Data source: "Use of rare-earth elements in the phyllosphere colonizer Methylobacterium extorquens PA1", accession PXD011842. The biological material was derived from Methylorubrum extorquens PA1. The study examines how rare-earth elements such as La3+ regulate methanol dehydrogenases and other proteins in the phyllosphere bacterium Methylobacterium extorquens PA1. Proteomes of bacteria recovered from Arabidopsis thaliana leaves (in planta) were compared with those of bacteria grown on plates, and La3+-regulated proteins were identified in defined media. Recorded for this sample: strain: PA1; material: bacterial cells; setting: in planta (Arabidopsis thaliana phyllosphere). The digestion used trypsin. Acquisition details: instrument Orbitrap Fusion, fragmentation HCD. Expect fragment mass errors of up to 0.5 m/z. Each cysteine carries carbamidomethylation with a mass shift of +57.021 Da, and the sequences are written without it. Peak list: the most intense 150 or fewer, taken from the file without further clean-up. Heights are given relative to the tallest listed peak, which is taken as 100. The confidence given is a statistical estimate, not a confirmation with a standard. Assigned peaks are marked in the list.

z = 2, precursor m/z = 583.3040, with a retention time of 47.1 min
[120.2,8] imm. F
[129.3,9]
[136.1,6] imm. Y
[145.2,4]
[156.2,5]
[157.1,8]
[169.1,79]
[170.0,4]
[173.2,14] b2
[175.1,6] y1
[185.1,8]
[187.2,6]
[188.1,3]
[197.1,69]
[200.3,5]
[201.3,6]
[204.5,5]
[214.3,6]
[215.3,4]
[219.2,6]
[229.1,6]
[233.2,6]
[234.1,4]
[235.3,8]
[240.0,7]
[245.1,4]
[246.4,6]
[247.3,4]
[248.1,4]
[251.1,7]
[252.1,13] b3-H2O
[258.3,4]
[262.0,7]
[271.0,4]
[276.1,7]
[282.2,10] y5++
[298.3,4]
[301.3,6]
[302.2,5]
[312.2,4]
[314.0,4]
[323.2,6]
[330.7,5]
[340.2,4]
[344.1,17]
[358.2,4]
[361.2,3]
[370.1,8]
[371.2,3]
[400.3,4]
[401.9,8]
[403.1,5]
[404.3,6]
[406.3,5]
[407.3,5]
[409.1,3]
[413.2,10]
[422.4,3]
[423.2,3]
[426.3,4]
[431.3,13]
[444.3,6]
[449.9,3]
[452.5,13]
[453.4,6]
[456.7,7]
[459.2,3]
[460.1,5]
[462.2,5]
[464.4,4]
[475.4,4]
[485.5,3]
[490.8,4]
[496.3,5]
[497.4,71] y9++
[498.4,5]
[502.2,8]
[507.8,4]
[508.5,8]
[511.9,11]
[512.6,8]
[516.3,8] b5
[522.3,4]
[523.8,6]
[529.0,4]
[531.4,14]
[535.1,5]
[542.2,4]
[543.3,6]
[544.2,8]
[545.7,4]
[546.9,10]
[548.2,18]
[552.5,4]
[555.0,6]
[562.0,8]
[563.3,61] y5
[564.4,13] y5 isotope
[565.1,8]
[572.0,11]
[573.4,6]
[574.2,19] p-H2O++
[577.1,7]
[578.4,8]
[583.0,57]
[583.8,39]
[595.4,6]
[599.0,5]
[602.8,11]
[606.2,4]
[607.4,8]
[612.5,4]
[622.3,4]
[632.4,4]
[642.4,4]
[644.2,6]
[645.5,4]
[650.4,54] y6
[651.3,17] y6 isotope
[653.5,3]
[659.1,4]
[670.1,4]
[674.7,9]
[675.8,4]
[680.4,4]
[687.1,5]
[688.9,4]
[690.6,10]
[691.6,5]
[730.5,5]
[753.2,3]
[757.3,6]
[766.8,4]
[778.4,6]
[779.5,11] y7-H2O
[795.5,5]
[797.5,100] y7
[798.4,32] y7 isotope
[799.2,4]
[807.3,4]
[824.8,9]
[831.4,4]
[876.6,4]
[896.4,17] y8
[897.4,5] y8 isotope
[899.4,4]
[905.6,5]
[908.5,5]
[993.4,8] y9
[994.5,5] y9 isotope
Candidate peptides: {"ATPVFSPYAGR": "99%"}
Molecular formula: C54H80N14O15 | Calculated monoisotopic mass: 1164.5928 Da | Cleavages seen: 6 of 10 | Neutral mass: 1164.593 Da | Order not shown by the fragments: A1-T2, P7-G10